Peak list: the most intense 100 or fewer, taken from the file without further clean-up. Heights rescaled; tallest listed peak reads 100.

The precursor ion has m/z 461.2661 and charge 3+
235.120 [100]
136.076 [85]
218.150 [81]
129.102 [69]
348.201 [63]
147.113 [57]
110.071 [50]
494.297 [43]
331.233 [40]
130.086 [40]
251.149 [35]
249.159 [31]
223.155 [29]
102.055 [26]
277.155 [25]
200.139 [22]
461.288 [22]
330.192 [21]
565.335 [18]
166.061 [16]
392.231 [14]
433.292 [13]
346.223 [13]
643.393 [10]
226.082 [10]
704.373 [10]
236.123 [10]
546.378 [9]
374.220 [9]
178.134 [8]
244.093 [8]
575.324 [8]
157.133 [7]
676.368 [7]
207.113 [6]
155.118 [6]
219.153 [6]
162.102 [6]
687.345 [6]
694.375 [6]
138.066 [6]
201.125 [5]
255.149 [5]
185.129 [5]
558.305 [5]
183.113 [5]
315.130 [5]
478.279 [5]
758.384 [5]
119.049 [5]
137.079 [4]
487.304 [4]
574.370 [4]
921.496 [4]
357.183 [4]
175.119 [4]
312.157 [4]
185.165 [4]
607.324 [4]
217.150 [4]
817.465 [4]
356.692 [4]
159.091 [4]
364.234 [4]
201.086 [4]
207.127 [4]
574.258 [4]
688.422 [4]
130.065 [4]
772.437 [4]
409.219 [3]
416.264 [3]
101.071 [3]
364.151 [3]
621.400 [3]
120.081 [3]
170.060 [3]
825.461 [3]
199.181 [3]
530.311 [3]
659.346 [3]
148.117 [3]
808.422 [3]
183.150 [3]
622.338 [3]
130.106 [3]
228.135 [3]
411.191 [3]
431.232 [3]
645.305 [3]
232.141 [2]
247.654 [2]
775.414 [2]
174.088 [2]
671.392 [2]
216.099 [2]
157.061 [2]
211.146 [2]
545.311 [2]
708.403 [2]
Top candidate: LPHILNEAYLAK
Reliability: firm, 99%
Modifications: none | Theoretical neutral mass: 1380.7765 Da | Share of listed intensity explained: 80% | Cleavages seen: 10 of 11 | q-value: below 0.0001 | Protein: tRNA-2-methylthio-N(6)-dimethylallyladenosine synthase (miaB, A0A0B6A9C7) | Protein's organism: Priestia megaterium
Peak assignments:
y1 +K	147.11
y2 +A	218.15
y3 +L	331.23
y4 +Y	494.30
y4 2+	247.65
y5 +A	565.34
y6 +E	694.38
y7 +N	808.42
y8 +L	921.50
b2 +LP	211.15
b3 +H	348.20
b5 +IL	574.37
b6 +N	688.42
b7 +E	817.47
y1-H2O	129.10
y1-NH3	130.09
y2-H2O	200.14
y2-NH3	201.13
y6-H2O	676.37
b3-H2O	330.19
b6-NH3	671.39
a2	183.15
a5	546.38
internal-LA-CO	157.13
internal-LA	185.13
internal-EA	201.09
internal-NE-CO	216.10
internal-HI-CO	223.16
internal-NE-H2O	226.08
internal-LN	228.14
internal-PH	235.12
internal-NE	244.09
internal-YL-CO	249.16
internal-HI	251.15
internal-YL	277.16
internal-NEA	315.13
internal-EAY	364.15
internal-HIL	364.23
internal-PHIL	461.29
internal-HILN	478.28
internal-PHILNE	704.37
Imm-E	102.06
Imm-H	110.07
Imm-Y	136.08
y1-H2O isotope	130.11
Imm-Y isotope	137.08
y1 isotope	148.12
y2 isotope	219.15
internal-PH isotope	236.12

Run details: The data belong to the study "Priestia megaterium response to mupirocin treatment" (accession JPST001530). Sample from Priestia megaterium NBRC 15308 = ATCC 14581. Experimental condition: strain: NBRC 15308 (ATCC 14581). Digestion of the proteins employed trypsin. What were the spectra measured on? Q Exactive.